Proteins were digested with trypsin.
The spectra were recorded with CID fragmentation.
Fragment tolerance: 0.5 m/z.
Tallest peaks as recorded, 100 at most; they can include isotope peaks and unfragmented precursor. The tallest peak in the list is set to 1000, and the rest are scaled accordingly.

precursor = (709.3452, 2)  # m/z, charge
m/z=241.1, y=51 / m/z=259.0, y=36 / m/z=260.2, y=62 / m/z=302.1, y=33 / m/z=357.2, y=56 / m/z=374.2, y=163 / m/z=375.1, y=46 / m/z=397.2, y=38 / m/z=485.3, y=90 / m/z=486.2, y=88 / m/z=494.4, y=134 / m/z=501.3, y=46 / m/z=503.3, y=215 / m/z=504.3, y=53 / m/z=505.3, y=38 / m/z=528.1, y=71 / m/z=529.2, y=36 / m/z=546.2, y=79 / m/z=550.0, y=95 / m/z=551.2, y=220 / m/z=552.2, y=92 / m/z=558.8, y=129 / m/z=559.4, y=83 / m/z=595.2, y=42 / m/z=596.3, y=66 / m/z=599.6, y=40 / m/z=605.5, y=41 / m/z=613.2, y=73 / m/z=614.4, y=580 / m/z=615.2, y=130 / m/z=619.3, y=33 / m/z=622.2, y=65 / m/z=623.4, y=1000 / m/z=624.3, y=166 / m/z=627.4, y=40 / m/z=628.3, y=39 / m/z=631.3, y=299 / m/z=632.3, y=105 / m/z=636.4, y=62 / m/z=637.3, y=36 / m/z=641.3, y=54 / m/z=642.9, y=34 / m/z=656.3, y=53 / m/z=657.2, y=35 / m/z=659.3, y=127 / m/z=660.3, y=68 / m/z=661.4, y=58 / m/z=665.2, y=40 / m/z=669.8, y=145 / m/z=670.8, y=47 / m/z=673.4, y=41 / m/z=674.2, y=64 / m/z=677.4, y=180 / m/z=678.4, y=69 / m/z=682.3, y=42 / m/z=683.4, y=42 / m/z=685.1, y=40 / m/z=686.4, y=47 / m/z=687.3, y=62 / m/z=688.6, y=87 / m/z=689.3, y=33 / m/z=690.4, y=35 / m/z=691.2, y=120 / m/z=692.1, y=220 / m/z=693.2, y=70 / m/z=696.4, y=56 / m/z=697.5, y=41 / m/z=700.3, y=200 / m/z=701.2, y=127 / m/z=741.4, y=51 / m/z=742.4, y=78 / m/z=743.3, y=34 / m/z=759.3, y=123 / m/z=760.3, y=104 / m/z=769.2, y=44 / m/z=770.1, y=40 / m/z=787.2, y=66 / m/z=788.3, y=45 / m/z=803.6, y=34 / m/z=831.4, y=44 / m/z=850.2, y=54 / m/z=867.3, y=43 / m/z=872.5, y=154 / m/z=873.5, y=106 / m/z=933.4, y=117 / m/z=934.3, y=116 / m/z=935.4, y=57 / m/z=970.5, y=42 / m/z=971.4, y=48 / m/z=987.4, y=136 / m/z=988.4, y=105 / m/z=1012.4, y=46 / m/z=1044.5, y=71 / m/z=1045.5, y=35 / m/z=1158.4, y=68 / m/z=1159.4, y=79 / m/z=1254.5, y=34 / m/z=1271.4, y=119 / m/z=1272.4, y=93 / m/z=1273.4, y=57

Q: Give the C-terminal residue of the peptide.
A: Lysine, i.e. K.

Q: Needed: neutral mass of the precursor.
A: 1416.676 Da. Working: subtract the proton mass 1.00728 from the m/z, then multiply by 2.

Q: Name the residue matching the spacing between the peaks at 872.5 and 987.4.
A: A residue mass of 115.0, that of aspartate (D), matches the observed gap of 114.9.

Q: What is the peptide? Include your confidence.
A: GDEEDLQKENIK
Assignment confidence: near certain

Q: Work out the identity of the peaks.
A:
y10(2+) 623.4
y10-18(2+) or y5-17 614.4
y5 631.3
y4 503.3
precursor-18(2+) 700.3
y3 374.2
y7 872.5
y8 987.4
y8(2+) 494.4
y9(2+) 558.8
b6 659.3
y6 759.3
b11 1271.4
y7 13C 873.5
y8 13C 988.4
y5 13C 632.3
b11 13C 1272.4
y4-18 or y8-18(2+) 485.3
b5 546.2
y6-17 742.4
b5-18 528.1
b9 1044.5
b10 1158.4
b6 13C 660.3
b7 787.2
y2 260.2
y3-17 357.2
y4 13C 504.3
y6-18 741.4
y3 13C 375.1
b7-18 769.2
y8-17 970.5
b9 13C 1045.5
b11-17 1254.5
y6-17 13C 743.3
b3 302.1

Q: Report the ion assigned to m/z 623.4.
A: What appears at m/z 623.4 is y10(2+), namely the last 10 residues (EEDLQKENIK), charge 2+.

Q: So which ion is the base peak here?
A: It is y10(2+) at m/z 623.4: the last 10 residues (EEDLQKENIK), charge 2+.

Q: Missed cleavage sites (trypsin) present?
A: Number missed: 1, directly after K8.